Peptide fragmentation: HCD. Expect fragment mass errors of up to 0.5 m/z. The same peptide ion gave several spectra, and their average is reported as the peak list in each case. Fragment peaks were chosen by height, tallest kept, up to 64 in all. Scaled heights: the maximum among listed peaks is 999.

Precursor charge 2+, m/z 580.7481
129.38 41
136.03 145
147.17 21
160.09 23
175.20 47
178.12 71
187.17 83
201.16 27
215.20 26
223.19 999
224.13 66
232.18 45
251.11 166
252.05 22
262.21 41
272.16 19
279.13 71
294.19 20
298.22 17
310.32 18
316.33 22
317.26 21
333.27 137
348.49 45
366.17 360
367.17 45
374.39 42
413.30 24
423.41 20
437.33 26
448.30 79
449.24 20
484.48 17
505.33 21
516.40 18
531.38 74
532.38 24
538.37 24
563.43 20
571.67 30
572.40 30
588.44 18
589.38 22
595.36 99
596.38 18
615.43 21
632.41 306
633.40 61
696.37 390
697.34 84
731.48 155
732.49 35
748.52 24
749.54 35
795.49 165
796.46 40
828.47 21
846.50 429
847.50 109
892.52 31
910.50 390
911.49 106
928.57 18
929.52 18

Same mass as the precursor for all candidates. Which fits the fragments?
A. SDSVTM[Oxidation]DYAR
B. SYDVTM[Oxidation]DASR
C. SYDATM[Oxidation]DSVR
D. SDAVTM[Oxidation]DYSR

Option B: SYDVTM[Oxidation]DASR.

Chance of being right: 99%
Peak labels:
m/z 175.20: y1
m/z 262.21: y2
m/z 333.27: y3
m/z 448.30: y4
m/z 595.36: y5
m/z 696.37: y6
m/z 795.49: y7
m/z 910.50: y8
m/z 251.11: b2
m/z 366.17: b3
m/z 828.47: b7
m/z 316.33: y3-NH3
m/z 892.52: y8-H2O
m/z 223.19: a2
m/z 437.33: a4
m/z 538.37: a5
m/z 136.03: immonium Y
m/z 367.17: b3 13C
m/z 449.24: y4 13C
m/z 596.38: y5 13C
m/z 697.34: y6 13C
m/z 796.46: y7 13C
m/z 911.49: y8 13C